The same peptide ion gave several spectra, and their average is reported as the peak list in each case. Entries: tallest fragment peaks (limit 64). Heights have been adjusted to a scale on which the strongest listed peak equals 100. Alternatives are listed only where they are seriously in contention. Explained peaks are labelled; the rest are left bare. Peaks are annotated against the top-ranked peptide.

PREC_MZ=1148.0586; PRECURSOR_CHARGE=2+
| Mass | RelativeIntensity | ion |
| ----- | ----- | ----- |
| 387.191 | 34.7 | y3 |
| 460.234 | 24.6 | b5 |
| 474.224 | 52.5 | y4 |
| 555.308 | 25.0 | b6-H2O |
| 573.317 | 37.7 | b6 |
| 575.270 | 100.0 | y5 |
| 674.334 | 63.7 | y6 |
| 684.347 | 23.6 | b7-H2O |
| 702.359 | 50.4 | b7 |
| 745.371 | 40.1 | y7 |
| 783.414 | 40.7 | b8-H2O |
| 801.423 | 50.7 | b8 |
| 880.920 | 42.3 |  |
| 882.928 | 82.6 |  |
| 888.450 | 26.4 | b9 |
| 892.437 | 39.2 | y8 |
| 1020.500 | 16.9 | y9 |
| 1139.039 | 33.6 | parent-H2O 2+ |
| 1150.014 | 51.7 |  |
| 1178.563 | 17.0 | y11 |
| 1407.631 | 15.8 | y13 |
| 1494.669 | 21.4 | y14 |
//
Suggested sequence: TTVSAIEVSNDGTQFAVTSPDR, very strong, 99%
Modifications: none | Chemical formula: C96H155N27O38 | Monoisotopic mass: 2294.1026 Da | Residues the ladder does not order: T1-A5, N10-D11, G12-T13, P20-R22

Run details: The sample analysed here came from Zea mays. Ions fragmented via CID.